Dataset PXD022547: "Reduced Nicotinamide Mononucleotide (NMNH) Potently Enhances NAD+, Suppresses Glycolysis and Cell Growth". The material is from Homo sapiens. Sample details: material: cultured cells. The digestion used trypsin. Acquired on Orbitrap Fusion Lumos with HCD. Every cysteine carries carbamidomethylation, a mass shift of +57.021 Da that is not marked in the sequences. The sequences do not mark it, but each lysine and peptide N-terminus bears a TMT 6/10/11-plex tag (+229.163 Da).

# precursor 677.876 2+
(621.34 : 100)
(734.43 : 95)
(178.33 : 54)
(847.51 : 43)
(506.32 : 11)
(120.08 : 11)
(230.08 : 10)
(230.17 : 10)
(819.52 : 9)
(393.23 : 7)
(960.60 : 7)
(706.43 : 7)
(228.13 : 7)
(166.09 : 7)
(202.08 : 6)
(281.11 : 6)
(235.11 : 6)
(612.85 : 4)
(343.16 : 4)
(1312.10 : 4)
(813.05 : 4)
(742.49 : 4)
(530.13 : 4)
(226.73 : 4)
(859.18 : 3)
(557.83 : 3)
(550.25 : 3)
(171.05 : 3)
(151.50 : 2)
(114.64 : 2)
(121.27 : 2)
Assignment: YLDLILNDF (99%)
PTMs: only the fixed ones
Calculated monoisotopic mass: 1353.7383 Da
Explained intensity: 75%
Bond coverage: 8 of 8
Protein match: Lysine--tRNA ligase (KARS1, Q15046)
Position in protein: 231-239
Termini: one end was not made by the enzyme
Stretches of unproven order: none
Marked peaks: y1 +F = 166.09, y2 +D = 281.11, b1 +Y = 393.23, b2 +L = 506.32, b3 +D = 621.34, b4 +L = 734.43, b5 +I = 847.51, b6 +L = 960.60, a5 = 819.52, internal ND-28 = 202.08, internal LN = 228.13, internal ND = 230.08, internal LND = 343.16, F immonium = 120.08, cleaved tag = 230.17